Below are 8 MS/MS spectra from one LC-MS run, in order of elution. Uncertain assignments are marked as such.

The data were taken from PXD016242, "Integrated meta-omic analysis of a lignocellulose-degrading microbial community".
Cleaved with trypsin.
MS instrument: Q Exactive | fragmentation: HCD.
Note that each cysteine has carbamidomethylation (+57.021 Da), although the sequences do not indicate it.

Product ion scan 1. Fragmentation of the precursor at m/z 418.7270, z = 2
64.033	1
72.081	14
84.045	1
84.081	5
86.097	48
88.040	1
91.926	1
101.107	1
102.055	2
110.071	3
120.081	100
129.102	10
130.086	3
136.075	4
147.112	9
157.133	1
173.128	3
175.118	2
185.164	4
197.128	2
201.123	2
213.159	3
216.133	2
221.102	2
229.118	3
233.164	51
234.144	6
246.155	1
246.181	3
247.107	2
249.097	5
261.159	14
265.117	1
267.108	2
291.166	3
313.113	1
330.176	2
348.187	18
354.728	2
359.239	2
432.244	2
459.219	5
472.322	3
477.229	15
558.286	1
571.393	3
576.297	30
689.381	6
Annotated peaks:
147.112	y1
234.144	y2
291.166	y3
348.187	y4
477.229	y5
576.297	y6
689.381	y7
261.159	b2
129.102	y1-H2O
130.086	y1-NH3
216.133	y2-H2O
330.176	y4-H2O
459.219	y5-H2O
558.286	y6-H2O
233.164	a2
185.164	internal LV-CO
201.123	internal VE-CO
213.159	internal LV
229.118	internal VE
72.081	V immonium
84.045	E-H2O immonium
84.081	K-NH3 immonium
86.097	L/I immonium
101.107	K immonium
102.055	E immonium
120.081	F immonium
Peptide: FLVEGGSK
Probability correct: 90%
Backbone bonds with an ion: 7 of 7

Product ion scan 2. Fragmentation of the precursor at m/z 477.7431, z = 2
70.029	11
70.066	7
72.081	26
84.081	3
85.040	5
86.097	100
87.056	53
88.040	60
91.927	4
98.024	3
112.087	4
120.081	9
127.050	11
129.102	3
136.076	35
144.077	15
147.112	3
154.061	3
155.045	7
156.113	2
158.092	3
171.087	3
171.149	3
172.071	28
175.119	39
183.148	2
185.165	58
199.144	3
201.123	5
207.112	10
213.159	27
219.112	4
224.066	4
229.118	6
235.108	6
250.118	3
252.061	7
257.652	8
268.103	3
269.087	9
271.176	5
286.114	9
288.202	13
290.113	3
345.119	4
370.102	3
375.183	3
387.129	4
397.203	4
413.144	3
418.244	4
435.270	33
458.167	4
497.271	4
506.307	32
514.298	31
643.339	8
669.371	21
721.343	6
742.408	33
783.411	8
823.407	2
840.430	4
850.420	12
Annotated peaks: no ion series assigned
Peptide: no confident match

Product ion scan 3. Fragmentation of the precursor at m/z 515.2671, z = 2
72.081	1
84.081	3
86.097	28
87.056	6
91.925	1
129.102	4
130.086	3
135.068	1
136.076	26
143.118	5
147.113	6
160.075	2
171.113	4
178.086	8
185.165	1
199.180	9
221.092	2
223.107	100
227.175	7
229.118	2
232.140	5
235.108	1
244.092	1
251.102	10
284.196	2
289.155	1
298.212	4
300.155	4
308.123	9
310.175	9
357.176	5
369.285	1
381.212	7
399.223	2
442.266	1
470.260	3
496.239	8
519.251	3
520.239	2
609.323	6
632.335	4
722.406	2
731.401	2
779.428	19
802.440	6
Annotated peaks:
147.113	y1
722.406	y6
779.428	y7
251.102	b2
308.123	b3
129.102	y1-H2O
130.086	y1-NH3
381.212	y7-H2O++
223.107	a2
199.180	internal IL-CO
221.092	internal YG
227.175	internal IL
229.118	internal DI
84.081	K-NH3 immonium
86.097	L/I immonium
136.076	Y immonium
Peptide: SYGSDILFK
Probability correct: 25%

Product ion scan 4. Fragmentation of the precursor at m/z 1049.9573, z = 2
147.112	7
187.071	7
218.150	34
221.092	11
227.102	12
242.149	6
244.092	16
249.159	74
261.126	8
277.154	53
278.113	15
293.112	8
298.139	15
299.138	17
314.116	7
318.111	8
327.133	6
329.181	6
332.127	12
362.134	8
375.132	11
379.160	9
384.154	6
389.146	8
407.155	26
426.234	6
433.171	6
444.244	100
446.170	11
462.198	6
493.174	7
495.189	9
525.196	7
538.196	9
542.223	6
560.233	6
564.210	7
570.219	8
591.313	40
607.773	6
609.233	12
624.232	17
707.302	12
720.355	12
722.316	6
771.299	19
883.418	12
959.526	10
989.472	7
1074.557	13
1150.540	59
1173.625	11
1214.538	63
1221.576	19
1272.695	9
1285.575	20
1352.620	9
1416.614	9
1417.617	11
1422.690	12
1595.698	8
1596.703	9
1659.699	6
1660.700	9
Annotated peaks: no ion series assigned
Peptide: no peptide assigned

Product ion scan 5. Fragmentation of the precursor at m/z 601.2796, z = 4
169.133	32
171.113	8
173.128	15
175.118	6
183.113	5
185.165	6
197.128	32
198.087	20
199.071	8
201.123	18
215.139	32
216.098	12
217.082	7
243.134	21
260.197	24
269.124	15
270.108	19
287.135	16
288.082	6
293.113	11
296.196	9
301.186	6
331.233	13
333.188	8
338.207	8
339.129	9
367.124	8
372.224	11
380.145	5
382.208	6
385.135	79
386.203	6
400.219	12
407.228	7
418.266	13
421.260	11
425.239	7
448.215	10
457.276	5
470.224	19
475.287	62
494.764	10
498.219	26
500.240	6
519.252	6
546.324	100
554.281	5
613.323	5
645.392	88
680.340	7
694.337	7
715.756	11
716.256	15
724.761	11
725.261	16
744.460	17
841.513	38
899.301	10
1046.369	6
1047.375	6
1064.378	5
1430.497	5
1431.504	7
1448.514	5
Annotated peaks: no ion series assigned
Peptide: no confident match

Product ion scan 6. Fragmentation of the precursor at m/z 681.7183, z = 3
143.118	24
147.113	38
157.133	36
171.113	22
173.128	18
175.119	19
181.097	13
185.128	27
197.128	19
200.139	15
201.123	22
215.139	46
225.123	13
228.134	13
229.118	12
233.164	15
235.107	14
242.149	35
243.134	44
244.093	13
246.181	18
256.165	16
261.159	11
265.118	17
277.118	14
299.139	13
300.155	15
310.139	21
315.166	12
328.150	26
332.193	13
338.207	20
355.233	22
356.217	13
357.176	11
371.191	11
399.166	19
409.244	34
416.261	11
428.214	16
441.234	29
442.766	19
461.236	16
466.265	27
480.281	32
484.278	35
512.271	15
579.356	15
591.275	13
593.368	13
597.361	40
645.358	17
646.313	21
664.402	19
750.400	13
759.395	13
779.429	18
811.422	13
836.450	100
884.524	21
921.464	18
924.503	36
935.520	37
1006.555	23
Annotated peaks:
147.113	y1
246.181	y2
409.244	y3
480.281	y4
593.368	y5
664.402	y6
779.429	y7
836.450	y8
243.134	b2
466.265	y9-H2O++
225.123	b2-H2O
215.139	a2
242.149	internal AIG
244.093	internal GDA
256.165	internal AIA
300.155	internal DAI
310.139	internal PTE-H2O
328.150	internal PTE
355.233	internal LAIG
357.176	internal AIGD
371.191	internal DAIA
441.234	internal IPTE
512.271	internal PTELA
Peptide: ELVQIPTELAIGDAIAYVK
Probability correct: 98%
Backbone bonds with an ion: 9 of 18

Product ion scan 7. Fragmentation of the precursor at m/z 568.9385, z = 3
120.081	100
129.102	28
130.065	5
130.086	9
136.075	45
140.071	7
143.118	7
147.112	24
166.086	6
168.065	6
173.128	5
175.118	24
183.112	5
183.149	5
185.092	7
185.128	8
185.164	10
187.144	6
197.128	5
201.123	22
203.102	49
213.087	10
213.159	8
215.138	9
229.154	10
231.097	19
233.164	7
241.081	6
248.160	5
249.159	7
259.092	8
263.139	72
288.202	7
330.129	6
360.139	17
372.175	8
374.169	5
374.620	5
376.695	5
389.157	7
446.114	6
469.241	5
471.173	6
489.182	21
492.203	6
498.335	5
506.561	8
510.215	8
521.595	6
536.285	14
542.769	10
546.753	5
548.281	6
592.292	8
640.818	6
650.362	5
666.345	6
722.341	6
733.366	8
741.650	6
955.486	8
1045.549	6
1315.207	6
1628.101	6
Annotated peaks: no ion series assigned
Peptide: unassigned

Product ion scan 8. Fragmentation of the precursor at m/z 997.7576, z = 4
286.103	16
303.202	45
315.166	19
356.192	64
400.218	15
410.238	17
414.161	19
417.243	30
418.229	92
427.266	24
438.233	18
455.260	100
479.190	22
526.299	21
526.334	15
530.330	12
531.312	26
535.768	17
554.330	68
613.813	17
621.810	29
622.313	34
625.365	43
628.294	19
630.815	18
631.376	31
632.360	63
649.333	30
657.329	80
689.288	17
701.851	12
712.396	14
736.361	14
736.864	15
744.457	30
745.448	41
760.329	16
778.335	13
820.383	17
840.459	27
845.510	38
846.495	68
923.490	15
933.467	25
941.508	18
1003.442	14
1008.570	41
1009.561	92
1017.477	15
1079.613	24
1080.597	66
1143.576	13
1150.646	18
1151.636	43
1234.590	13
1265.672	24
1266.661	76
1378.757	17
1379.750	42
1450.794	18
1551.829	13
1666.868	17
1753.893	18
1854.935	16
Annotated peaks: no ion series assigned
Peptide: none found